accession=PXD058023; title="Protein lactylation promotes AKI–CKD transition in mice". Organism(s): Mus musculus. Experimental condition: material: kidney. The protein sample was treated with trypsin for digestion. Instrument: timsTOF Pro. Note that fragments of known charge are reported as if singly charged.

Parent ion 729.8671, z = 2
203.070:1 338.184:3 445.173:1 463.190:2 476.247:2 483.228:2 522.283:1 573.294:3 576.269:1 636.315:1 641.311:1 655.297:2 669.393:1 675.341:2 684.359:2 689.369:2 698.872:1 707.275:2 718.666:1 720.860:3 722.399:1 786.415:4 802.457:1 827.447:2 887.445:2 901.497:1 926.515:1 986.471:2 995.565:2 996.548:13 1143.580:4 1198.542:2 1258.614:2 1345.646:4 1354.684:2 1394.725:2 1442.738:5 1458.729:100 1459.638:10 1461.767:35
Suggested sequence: LSDM[Oxidation]PLK[hydroxyisobutyryl]SFYR (highly likely)
Monoisotopic mass: 1457.7225 Da
Precursor mass error: -1.9 ppm
Explained intensity: 60%
Backbone bonds with an ion: 7 of 10
From protein: UDP-glucose:glycoprotein glucosyltransferase 1 (Uggt1, Q6P5E4)
Species: Mus musculus
Measured neutral mass: 1457.720 Da
Residues whose order the peaks leave open: P5-L6, S8-F9, Y10-R11
Ions assigned:
1458.729: precursor
996.548: y7
786.415: y5
1345.646: y10
1143.580: y8
720.860: precursor-H2O 2+
338.184: y2
1258.614: y9
887.445: b7
463.190: b4
445.173: b4-H2O